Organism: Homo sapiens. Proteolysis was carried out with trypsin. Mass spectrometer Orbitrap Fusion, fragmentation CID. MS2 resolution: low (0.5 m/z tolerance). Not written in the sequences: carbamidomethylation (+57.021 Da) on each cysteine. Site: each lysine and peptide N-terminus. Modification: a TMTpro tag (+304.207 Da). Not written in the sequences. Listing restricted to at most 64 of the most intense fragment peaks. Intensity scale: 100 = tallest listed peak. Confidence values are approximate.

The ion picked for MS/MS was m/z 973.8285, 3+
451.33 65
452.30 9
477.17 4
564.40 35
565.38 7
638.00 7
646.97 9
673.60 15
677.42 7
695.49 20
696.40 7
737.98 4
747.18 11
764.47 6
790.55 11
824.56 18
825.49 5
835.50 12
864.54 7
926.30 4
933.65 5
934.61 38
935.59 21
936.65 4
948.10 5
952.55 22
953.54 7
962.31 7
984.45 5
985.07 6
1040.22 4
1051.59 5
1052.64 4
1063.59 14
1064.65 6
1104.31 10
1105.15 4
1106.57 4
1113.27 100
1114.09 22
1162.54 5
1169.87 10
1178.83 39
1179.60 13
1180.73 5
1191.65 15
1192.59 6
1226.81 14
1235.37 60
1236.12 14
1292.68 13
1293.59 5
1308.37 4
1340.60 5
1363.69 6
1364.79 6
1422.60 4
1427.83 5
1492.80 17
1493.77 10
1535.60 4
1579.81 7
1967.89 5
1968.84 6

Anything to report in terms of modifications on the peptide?
Negative.

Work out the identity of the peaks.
{"y_1": 451.33, "y_1 M+1": 452.30, "y_2": 564.40, "y_2 M+1": 565.38, "b_10-18(2+)": 638.00, "b_10(2+)": 646.97, "b_11-18(2+)": 673.60, "y_3": 695.49, "y_3 M+1": 696.40, "b_12-18(2+)": 737.98, "b_12(2+)": 747.18, "b_5": 764.47, "b_13(2+)": 790.55, "y_4": 824.56, "y_4 M+1": 825.49, "b_6": 835.50, "b_7": 934.61, "y_5": 952.55, "y_5 M+1": 953.54, "y_6": 1051.59, "b_8": 1063.59, "b_8 M+1": 1064.65, "b_18-18(2+)": 1104.31, "b_18(2+)": 1113.27, "b_19(2+)": 1178.83, "b_9": 1191.65, "b_9 M+1": 1192.59, "b_20(2+)": 1235.37, "b_10": 1292.68, "b_10 M+1": 1293.59, "y_8": 1340.60, "b_11": 1363.69, "y_9": 1427.83, "b_12": 1492.80, "b_12 M+1": 1493.77, "b_13": 1579.81, "b_16": 1967.89, "b_16 M+1": 1968.84}

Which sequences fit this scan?
ATEASAVEQTAESCEVQEMLK - 99%

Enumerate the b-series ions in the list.
b5, b6, b7, b8, b9, b10, b11, b12, b13, b16, b18, b19 and b20.

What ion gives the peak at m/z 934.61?
The ion b_7 gives the peak at m/z 934.61; it corresponds to the first 7 residues (ATEASAV), charge 1+.

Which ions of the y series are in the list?
y1, y2, y3, y4, y5, y6, y8 and y9.

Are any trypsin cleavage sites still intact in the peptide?
The peptide contains none.